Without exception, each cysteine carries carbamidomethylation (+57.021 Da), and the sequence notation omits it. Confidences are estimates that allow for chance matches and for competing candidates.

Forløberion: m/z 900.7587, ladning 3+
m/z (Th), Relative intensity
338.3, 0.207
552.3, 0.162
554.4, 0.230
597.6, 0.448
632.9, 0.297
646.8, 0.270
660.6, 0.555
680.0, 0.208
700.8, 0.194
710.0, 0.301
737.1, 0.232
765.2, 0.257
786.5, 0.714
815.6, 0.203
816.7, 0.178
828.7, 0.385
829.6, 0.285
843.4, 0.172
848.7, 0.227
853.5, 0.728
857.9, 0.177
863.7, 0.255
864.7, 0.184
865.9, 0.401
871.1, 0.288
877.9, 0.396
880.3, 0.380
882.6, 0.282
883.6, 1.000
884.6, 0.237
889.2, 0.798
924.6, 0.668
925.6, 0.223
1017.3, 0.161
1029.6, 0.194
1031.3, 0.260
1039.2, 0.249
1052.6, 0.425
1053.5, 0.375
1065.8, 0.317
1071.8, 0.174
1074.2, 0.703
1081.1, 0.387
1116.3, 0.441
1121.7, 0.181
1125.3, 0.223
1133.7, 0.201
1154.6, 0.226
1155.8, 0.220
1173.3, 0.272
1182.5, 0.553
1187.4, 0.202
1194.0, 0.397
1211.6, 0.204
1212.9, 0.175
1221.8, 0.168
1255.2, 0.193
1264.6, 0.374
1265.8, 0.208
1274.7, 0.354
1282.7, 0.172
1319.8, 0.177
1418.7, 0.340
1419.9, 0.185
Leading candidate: TIDELKDNGFWVAGTEANNATDYR (99%)
Chemical formula: C117H174N32O42; Theoretical neutral mass: 2699.2463 Da; Backbone bonds with an ion: 11 of 23; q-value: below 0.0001; Protein match: Putative TrmH family tRNA/rRNA methyltransferase (NWMN_0494, Q9AGT0); Location: 160-183; Protein's organism: Staphylococcus aureus; Neutral mass: 2699.254 Da
Annotation:
ion	m/z
b16(2+)	889.2
y7	853.5
b20(2+)	1074.2
y8 or b17(2+)	924.6
b11(2+)	660.6
b22(2+)	1182.5
b12	1418.7
b12(2+)	710.0
y12-H2O(2+)	632.9
b22-H2O(2+)	1173.3
b14-H2O(2+)	765.2
y4	554.4
y10	1154.6
y2	338.3
y11	1211.6
b7 or b15-H2O(2+)	815.6
b10	1133.7
b19-H2O(2+)	1029.6
b12 13C	1419.9
y20(2+)	1121.7
y15(2+)	857.9
b11	1319.8
y12	1282.7

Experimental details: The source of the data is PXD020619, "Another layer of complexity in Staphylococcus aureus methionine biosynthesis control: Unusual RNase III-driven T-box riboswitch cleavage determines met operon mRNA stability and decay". Material from Staphylococcus aureus subsp. aureus str. Newman was analysed. Digest: trypsin. Note that fragmentation was by CID. The fragment scans are low resolution (about ±0.5 m/z).